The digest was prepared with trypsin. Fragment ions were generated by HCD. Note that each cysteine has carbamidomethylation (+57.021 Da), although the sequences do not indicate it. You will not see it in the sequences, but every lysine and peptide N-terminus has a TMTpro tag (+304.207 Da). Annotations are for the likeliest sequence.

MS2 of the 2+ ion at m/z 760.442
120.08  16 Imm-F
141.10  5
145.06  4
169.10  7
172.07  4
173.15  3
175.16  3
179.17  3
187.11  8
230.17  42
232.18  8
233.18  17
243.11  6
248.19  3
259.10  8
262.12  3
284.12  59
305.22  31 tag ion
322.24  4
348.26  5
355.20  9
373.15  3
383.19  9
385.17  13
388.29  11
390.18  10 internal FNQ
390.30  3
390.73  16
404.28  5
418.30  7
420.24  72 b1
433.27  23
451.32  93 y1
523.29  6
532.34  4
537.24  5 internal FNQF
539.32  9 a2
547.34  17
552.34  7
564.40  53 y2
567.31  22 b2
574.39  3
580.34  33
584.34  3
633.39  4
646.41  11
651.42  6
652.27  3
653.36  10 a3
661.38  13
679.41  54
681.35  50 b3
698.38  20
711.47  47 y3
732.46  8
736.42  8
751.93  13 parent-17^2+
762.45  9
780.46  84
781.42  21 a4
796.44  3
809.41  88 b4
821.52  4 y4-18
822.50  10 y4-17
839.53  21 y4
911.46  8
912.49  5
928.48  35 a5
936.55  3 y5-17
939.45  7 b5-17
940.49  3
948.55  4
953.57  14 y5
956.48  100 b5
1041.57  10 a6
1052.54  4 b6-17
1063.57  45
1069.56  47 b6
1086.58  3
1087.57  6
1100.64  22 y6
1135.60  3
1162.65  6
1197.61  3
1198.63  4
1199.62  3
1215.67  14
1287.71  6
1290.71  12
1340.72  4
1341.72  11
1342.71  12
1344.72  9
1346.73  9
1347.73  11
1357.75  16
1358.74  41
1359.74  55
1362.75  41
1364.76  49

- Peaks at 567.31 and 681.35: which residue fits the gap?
  For a gap of 114.04, the match is asparagine (N), with residue mass 114.04.

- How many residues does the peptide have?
  A total of 7 residues.

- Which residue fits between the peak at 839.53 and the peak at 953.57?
  Peak-to-peak difference 114.04; matches asparagine (N), residue mass 114.04.

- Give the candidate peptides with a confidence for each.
  1) DFNQFIK	99%

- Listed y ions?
  y1, y2, y3, y4, y5 and y6.